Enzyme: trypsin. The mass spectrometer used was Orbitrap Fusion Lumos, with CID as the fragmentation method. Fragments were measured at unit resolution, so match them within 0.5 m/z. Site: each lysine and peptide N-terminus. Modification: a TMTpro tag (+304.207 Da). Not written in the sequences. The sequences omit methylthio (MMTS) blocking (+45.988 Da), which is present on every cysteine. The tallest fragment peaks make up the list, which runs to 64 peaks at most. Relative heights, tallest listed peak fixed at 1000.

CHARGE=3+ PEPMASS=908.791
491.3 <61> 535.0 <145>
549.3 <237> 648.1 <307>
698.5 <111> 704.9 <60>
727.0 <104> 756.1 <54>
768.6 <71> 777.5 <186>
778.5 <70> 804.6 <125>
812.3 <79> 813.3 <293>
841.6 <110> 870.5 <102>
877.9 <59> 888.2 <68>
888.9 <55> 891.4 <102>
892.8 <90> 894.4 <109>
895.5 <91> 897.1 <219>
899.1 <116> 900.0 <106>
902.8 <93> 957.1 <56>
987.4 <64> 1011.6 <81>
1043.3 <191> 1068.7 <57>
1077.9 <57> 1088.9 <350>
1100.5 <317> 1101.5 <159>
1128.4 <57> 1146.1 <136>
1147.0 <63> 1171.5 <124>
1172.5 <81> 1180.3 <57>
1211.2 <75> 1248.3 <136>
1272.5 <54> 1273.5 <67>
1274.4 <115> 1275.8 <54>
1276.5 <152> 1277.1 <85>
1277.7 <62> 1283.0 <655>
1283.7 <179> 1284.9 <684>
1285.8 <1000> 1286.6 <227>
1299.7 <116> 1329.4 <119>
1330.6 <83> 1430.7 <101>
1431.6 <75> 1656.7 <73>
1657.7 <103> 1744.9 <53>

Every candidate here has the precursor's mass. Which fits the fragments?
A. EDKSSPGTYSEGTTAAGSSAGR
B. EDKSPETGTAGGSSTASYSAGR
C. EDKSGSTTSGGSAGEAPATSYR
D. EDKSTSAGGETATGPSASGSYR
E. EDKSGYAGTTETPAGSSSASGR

B
The counts of b and y ions that match are 12 for A, 24 for B, 10 for C, 12 for D and 8 for E.

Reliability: 0.99
Identified fragments: b3^2 at 491.3; b4^2 or y5-H2O at 535.0; b2 at 549.3; b6^2 at 648.1; b7^2 at 698.5; b8^2 at 727.0; b9^2 at 777.5; y8 at 812.3; b10^2 at 813.3; b11^2 at 841.6; precursor-H2O^3 at 902.8; b14^2 at 957.1; y11 or b16^2 at 1043.3; b4 at 1068.7; y20^2 at 1088.9; y12 at 1100.5; y12 M+1 at 1101.5; y21^2 at 1146.1; y13 at 1171.5; y13 M+1 at 1172.5; y14 at 1272.5; b21^2 at 1275.8; b6-H2O at 1276.5; y15 at 1329.4; y15 M+1 at 1330.6; y16 at 1430.7; y16 M+1 at 1431.6; y18 at 1656.7